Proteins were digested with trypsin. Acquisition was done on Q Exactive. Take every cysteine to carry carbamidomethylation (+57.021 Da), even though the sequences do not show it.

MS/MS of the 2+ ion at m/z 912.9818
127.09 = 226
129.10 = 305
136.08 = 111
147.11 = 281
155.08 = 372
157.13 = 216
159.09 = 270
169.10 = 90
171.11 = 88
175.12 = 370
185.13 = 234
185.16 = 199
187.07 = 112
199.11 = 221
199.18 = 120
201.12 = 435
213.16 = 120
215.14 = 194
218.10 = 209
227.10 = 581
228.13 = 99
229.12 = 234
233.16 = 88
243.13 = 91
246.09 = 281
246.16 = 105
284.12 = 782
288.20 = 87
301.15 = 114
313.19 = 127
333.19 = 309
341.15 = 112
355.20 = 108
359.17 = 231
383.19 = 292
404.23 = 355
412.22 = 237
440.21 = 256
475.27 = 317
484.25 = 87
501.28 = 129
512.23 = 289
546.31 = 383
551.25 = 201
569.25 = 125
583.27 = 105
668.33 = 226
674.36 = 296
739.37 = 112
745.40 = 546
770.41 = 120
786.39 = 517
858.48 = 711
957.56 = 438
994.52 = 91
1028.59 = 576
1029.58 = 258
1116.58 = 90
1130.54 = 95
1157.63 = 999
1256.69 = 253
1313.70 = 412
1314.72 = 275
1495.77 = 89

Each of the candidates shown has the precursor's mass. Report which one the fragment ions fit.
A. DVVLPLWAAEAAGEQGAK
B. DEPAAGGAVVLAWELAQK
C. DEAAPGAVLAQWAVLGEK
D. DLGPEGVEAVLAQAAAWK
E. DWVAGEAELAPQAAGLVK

The answer is DLGPEGVEAVLAQAAAWK, option D.

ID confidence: 0.99
Peak labels: 127.09 int(GP-CO) | 129.10 y1-H2O | 147.11 y1 | 155.08 int(GP) | 157.13 int(LA-CO) | 159.09 W immonium | 171.11 int(LG) | 185.13 int(LA) | 185.16 int(VL-CO) | 187.07 int(EG) | 199.11 int(PE-CO) | 201.12 a2 | 213.16 int(VL) | 227.10 int(PE) | 229.12 b2 | 284.12 int(GPE) | 313.19 int(LAQ) | 333.19 y2 | 341.15 int(GPEG) | 355.20 a4 | 383.19 b4 | 404.23 y3 | 475.27 y4 | 512.23 b5 | 546.31 y5 | 551.25 b6-H2O | 569.25 b6 | 583.27 int(PEGVEA) | 668.33 b7 | 674.36 y6 | 745.40 y7 | 770.41 y15^2 | 858.48 y8 | 957.56 y9 | 1028.59 y10 | 1157.63 y11 | 1256.69 y12 | 1313.70 y13